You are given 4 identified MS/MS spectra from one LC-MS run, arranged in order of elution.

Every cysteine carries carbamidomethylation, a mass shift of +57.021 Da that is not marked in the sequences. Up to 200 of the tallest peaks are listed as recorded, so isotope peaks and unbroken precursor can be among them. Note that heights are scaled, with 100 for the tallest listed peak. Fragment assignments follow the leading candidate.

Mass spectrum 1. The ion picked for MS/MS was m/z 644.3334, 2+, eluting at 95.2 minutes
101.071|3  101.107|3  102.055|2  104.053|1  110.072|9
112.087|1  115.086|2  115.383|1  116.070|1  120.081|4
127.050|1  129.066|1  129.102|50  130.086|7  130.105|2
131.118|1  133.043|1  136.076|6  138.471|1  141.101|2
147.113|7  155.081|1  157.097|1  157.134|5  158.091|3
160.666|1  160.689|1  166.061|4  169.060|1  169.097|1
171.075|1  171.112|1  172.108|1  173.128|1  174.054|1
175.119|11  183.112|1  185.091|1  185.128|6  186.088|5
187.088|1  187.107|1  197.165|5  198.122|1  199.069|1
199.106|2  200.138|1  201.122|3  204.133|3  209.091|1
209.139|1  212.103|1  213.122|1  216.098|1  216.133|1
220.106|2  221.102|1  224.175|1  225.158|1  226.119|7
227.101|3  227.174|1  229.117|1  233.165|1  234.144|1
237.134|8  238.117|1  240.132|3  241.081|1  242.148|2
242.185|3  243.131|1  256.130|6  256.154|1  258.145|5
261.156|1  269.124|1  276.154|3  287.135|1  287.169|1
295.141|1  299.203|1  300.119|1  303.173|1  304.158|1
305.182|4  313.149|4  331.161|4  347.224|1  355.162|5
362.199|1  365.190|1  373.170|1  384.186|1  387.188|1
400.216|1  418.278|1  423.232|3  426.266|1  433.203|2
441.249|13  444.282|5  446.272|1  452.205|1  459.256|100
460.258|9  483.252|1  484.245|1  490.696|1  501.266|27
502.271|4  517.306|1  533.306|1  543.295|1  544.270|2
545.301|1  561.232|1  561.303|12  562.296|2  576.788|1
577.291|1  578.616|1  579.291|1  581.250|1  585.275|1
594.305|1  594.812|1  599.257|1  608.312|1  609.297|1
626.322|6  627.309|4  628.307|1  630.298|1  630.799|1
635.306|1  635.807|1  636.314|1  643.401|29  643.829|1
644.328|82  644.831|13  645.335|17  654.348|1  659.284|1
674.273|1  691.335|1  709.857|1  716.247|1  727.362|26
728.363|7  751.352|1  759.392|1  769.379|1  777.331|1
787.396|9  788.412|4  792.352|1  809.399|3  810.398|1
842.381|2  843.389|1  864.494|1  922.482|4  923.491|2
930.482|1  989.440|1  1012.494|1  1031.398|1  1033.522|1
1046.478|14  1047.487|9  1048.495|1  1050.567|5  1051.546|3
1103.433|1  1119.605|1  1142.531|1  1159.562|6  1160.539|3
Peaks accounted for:
mz,ion
147.113,y1
276.154,y2
501.266,y4
727.362,y6
842.381,y7
1046.478,y9
1159.562,y10
242.185,b2
446.272,b4
561.303,b5
787.396,b7
129.102,y1-H2O
130.086,y1-NH3
258.145,y2-H2O
387.188,y3-NH3
483.252,y4-H2O
484.245,y4-NH3
1142.531,y10-NH3
224.175,b2-H2O
225.158,b2-NH3
543.295,b5-H2O
544.270,b5-NH3
101.107,a1
418.278,a4
533.306,a5
644.328,precursor++
355.162,int EPQ
101.071,immonium Q
102.055,immonium E
120.081,immonium F
130.105,y1-H2O 13C
502.271,y4 13C
644.831,precursor++ 13C
645.335,precursor++ 13C2
728.363,y6 13C
843.389,y7 13C
1047.487,y9 13C
1048.495,y9 13C2
Top candidate: KIGFDPEPQEK (firm)
Modified residues: none
Chemical formula: C58H90N14O19
Monoisotopic mass: 1286.6507 Da
Cleavages seen: 7 of 10
Observed mass: 1286.652 Da
Order not shown by the fragments: G3-F4, P6-E7, P8-Q9

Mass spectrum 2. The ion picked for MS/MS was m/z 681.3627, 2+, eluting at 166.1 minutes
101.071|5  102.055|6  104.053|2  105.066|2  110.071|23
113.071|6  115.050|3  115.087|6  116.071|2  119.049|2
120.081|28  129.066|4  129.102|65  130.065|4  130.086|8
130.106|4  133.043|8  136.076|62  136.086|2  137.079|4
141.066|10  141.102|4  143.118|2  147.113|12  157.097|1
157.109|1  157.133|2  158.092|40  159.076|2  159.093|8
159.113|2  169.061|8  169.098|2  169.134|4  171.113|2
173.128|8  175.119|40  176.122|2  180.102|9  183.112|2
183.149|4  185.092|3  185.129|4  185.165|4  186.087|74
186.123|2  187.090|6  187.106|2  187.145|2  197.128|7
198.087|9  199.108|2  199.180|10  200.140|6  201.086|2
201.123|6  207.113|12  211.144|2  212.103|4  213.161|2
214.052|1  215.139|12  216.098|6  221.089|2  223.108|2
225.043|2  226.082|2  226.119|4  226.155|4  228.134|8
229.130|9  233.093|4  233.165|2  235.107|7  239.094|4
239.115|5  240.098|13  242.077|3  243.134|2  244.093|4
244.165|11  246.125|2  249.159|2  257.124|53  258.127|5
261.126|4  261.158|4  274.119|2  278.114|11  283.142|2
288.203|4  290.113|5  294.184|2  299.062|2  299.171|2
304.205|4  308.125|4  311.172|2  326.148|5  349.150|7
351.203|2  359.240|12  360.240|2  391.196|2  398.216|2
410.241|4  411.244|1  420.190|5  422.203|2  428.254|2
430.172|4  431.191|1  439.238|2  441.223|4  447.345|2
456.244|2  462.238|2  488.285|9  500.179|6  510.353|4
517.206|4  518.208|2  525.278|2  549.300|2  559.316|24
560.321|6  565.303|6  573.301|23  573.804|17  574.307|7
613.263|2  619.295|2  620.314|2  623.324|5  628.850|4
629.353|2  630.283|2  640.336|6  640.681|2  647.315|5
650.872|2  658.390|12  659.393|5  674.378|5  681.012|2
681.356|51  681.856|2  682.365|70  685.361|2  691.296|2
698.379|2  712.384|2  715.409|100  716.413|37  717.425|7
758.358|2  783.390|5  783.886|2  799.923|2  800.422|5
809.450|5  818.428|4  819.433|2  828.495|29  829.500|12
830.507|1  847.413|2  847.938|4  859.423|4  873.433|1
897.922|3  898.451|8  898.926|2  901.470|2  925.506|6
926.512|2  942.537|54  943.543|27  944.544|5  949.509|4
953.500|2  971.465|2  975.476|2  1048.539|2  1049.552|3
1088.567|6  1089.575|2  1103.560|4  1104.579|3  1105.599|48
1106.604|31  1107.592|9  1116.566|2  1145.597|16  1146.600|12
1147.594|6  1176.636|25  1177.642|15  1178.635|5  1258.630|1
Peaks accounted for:
mz,ion
175.119,y1
288.203,y2
359.240,y3
488.285,y4
559.316,y5
658.390,y6
715.409,y7
828.495,y8
942.537,y9
1105.599,y10
1176.636,y11
186.087,b2
257.124,b3
420.190,b4
647.315,b6
157.109,y1-H2O
698.379,y7-NH3
925.506,y9-NH3
1088.567,y10-NH3
169.061,b2-NH3
239.115,b3-H2O
240.098,b3-NH3
517.206,b5-NH3
630.283,b6-NH3
158.092,a2
229.130,a3
129.102,int GV-CO
143.118,int LG-CO
157.097,int GV
157.133,int AI-CO
171.113,int LG
185.129,int AI
200.140,int NL-CO
201.086,int AE
207.113,int AY-CO
228.134,int NL
235.107,int AY
278.114,int YN
349.150,int AYN
391.196,int YNL
462.238,int AYNL
102.055,immonium E
136.076,immonium Y
130.106,int GV-CO 13C
137.079,immonium Y 13C
176.122,y1 13C
187.090,b2 13C
258.127,b3 13C
360.240,y3 13C
518.208,b5-NH3 13C
560.321,y5 13C
659.393,y6 13C
716.413,y7 13C
829.500,y8 13C
830.507,y8 13C2
926.512,y9-NH3 13C
943.543,y9 13C
944.544,y9 13C2
1089.575,y10-NH3 13C
1106.604,y10 13C
1177.642,y11 13C
Top candidate: NAAYNLGVAEAIR (firm)
Modified residues: none
Chemical formula: C59H96N18O19
Monoisotopic mass: 1360.7099 Da
Cleavages seen: 11 of 12
Observed mass: 1360.711 Da
Order not shown by the fragments: N1-A2

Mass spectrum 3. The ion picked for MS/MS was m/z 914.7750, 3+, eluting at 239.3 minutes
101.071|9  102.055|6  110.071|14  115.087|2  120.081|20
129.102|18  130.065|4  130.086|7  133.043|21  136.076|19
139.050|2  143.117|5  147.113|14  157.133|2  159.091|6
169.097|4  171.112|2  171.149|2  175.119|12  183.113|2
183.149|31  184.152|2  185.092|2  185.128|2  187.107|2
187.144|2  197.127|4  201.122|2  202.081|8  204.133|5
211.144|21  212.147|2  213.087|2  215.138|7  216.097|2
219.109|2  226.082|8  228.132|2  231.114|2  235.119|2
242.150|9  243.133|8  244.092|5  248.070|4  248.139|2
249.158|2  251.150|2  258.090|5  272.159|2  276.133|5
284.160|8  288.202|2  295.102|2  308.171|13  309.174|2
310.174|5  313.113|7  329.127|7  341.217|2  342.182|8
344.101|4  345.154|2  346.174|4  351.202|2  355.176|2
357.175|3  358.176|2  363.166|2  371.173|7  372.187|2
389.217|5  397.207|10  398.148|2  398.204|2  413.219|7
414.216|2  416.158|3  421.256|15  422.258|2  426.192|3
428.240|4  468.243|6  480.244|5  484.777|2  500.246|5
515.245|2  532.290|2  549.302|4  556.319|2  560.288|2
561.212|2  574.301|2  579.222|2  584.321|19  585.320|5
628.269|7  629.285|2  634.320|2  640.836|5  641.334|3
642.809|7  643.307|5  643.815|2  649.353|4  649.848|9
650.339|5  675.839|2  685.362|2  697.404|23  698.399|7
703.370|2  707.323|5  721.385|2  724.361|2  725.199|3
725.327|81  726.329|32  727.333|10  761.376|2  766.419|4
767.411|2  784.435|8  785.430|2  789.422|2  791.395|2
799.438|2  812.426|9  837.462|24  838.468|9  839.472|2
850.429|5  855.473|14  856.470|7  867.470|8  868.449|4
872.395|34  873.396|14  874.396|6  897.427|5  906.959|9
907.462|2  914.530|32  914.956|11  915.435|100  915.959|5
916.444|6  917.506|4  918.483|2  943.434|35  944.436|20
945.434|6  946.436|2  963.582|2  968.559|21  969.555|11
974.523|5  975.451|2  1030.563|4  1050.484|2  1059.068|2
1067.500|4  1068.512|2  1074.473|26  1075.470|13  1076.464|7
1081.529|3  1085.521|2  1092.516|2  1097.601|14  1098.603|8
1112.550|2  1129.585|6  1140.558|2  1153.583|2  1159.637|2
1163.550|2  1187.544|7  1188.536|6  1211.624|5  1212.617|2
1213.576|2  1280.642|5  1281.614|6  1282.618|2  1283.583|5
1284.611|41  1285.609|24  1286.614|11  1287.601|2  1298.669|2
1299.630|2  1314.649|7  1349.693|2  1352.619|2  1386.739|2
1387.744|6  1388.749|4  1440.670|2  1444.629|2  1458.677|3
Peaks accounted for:
mz,ion
147.113,y1
310.174,y2
397.207,y3
468.243,y4
628.269,y5
725.327,y6
363.166,y6++
872.395,y7
943.434,y8
1074.473,y9
1187.544,y10
1284.611,y11
642.809,y11++
1444.629,y12
171.112,b2
308.171,b3
421.256,b4
584.321,b5
697.404,b6
784.435,b7
855.473,b8
428.240,b8++
968.559,b9
484.777,b9++
1097.601,b10
549.302,b10++
1298.669,b12
129.102,y1-H2O
130.086,y1-NH3
707.323,y6-H2O
766.419,b7-H2O
837.462,b8-H2O
640.836,b12-H2O++
143.117,a2
157.133,int AL-CO
183.113,int IS-H2O
183.149,int PL-CO
185.128,int AL
201.122,int IS
202.081,int NS
211.144,int PL
215.138,int LE-CO
216.097,int EN-CO
226.082,int EN-H2O
243.133,int LE
244.092,int EN
248.070,int SC
251.150,int HL
258.090,int CP
272.159,int ISA
329.127,int PCA
342.182,int PLM
357.175,int LEN
371.173,int CPL
413.219,int PLMA
414.216,int HLY
416.158,int PCAS
560.288,int PLMAF
579.222,int PCASY
102.055,immonium E
110.071,immonium H
120.081,immonium F
133.043,immonium C(cam)
136.076,immonium Y
184.152,int PL-CO 13C
212.147,int PL 13C
309.174,b3 13C
422.258,b4 13C
585.320,b5 13C
641.334,b12-H2O++ 13C
643.307,y11++ 13C
643.815,y11++ 13C2
726.329,y6 13C
727.333,y6 13C2
838.468,b8-H2O 13C
839.472,b8-H2O 13C2
856.470,b8 13C
873.396,y7 13C
874.396,y7 13C2
944.436,y8 13C
945.434,y8 13C2
946.436,y8 13C3
969.555,b9 13C
1075.470,y9 13C
1076.464,y9 13C2
1098.603,b10 13C
1285.609,y11 13C
1286.614,y11 13C2
Top candidate: AVHLYISALENSCPLMAFPCASYK (firm)
Modified residues: only the fixed ones
Chemical formula: C123H188N30O35S3
Monoisotopic mass: 2741.3016 Da
Cleavages seen: 21 of 23
Observed mass: 2741.303 Da
Order not shown by the fragments: A1-V2, N11-S12

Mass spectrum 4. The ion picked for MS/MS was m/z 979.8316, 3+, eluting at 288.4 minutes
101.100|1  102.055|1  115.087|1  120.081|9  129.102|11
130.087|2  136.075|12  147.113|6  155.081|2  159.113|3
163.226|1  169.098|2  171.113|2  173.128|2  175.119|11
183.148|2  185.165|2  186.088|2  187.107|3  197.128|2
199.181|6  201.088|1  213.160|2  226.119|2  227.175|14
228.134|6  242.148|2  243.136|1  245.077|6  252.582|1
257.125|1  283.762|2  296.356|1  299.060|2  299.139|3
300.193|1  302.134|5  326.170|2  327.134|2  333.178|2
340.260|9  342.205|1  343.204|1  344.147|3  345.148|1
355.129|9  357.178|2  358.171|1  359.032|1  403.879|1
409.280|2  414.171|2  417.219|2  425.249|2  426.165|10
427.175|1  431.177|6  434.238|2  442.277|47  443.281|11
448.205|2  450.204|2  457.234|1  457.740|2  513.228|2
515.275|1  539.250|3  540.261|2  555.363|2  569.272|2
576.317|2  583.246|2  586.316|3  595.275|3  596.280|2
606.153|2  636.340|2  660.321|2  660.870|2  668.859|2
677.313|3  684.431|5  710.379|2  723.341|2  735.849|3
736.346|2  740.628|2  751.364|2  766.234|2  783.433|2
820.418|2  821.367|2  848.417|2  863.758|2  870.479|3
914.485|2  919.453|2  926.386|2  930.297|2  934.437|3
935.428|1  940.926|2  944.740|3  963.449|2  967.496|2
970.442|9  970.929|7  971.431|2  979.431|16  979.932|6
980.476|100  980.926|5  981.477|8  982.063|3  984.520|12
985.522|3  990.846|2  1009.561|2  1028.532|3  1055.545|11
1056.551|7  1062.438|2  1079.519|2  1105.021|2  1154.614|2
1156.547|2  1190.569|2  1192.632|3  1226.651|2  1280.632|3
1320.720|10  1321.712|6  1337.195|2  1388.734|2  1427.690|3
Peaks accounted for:
mz,ion
175.119,y1
442.277,y4
555.363,y5
783.433,y7
870.479,y8
984.520,y9
1055.545,y10
1154.614,y11
327.134,b2
583.246,b5
425.249,y4-NH3
967.496,y9-NH3
668.859,y13-H2O++
926.386,b8-NH3
299.139,a2
242.148,int AVA
257.125,int NAA
300.193,int SIV
102.055,immonium E
136.075,immonium Y
443.281,y4 13C
985.522,y9 13C
1056.551,y10 13C
Top candidate: YYNAACLSIDSIVLEAVANSNNIPGIR (good)
Modified residues: only the fixed ones
Chemical formula: C128H205N35O42S
Monoisotopic mass: 2936.4702 Da
Cleavages seen: 10 of 26
Observed mass: 2936.473 Da
Order not shown by the fragments: N3-A5, C6-A16, P24-I26

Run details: Species of origin: Homo sapiens. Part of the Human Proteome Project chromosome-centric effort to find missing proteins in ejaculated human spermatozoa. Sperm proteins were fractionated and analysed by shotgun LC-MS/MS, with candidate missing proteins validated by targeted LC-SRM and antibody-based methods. Conditions of this sample: material: ejaculated spermatozoa. Enzyme: trypsin. Ions fragmented via HCD.